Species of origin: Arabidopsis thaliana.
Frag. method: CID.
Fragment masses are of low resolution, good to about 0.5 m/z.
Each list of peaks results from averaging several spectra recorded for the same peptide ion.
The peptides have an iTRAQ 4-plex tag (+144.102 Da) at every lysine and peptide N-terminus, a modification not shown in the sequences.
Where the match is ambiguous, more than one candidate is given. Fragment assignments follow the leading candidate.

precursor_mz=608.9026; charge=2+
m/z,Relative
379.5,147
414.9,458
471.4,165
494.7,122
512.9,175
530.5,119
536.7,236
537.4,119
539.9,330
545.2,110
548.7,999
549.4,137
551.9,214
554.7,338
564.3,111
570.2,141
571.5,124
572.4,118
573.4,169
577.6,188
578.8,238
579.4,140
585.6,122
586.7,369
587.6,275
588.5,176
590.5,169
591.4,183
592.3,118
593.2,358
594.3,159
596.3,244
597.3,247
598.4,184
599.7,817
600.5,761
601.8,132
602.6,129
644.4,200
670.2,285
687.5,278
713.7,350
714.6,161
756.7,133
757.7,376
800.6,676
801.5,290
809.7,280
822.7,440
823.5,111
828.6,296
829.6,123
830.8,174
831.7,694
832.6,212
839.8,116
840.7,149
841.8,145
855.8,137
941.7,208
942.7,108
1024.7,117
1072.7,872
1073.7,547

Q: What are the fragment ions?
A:
mz,ion
573.4,y5
687.5,y6
800.6,y7
530.5,b2
644.4,b3
757.7,b4
828.6,b5
414.9,b5++
941.7,b6
1024.7,b7-H2O
599.7,precursor-H2O++
801.5,y7 isotope
829.6,b5 isotope
942.7,b6 isotope

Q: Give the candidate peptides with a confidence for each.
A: KLNIAITR [98%]

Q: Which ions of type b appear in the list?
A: b2, b3, b4, b5 and b6.

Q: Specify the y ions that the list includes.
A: y5, y6 and y7.

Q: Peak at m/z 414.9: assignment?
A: The signal at m/z 414.9 is annotated b5++: the first 5 residues (KLNIA), charge 2+.

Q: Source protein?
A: Small ribosomal subunit protein uS3c (rps3, P56798), residues 109 to 116.